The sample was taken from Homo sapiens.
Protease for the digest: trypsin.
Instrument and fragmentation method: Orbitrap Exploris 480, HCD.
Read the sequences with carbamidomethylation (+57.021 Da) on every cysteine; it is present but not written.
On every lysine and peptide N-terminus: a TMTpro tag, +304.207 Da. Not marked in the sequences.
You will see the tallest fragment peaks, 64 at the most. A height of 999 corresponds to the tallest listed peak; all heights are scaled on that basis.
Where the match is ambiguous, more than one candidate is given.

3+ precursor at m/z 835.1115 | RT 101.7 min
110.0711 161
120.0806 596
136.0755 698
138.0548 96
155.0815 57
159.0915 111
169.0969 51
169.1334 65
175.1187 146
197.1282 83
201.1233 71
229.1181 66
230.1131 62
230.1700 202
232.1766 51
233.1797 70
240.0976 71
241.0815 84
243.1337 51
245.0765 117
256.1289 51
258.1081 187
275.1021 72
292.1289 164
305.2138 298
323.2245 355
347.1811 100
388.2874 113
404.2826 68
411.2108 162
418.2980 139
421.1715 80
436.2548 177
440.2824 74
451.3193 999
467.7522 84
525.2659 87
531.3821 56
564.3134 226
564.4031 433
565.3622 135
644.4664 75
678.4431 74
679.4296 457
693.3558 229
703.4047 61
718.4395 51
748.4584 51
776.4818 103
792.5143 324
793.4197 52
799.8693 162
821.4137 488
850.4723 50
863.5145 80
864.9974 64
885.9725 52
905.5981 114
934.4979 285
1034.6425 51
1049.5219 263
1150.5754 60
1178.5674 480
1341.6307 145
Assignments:
ion	m/z
y1+	451.3193
y2+	564.4031
y3+	679.4296
y4+	792.5143
y5+	905.5981
y6+	1034.6425
b1+	436.2548
b2+	564.3134
b3+	693.3558
b4+	821.4137
b5+	934.4979
b6+	1049.5219
b7+	1178.5674
b8+	1341.6307
a4+	793.4197
a7+	1150.5754
LD-CO internal	201.1233
LD internal	229.1181
QQ(+0.98)-CO internal	230.1131
EL internal	243.1337
DE internal	245.0765
QQ(+0.98) internal	258.1081
YQ internal	292.1289
EYQ internal	421.1715
imm(Y)	136.0755
whole tag	305.2138
Interpretation: MQQ(+0.98)QLDEYQELLDIK
Confidence: 0.98
Mods: deamidation on Q3
Calculated monoisotopic mass: 2502.3173 Da
Backbone bonds with an ion: 14 of 14
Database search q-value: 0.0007